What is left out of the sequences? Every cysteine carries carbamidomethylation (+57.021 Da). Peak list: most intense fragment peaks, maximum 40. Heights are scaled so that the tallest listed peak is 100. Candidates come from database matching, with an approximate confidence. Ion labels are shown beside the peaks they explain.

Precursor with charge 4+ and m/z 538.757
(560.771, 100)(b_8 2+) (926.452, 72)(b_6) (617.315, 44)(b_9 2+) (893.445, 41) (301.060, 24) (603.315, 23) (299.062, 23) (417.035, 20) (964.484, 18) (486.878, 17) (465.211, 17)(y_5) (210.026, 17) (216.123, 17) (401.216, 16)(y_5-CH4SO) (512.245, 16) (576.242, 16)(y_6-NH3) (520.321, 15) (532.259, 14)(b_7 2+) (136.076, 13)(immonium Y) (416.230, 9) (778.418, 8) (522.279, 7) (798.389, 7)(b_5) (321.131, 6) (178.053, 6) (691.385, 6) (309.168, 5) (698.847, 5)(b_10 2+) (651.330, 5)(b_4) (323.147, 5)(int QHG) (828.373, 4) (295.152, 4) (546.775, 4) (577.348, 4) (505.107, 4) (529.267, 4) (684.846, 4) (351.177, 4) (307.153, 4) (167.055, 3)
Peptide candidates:
1) RLW[Dioxidation]YFQHGLYYQGGM[Oxidation]GK (good)
Modifications: dioxidation on W3 and oxidation on M15; Elemental formula: C100H138N26O26S; Matched intensity: 50%; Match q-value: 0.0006; Order not shown by the fragments: R1-Y4, Y11-Q12, G13-K17

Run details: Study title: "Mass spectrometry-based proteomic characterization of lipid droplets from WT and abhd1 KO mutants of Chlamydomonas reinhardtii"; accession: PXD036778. Source organism: Chlamydomonas reinhardtii. Conditions of this sample: material: isolated lipid droplets; treatment: nitrogen starvation; genotype: abhd1-1 knockout. The digesting enzyme was trypsin. Measured on Q Exactive HF.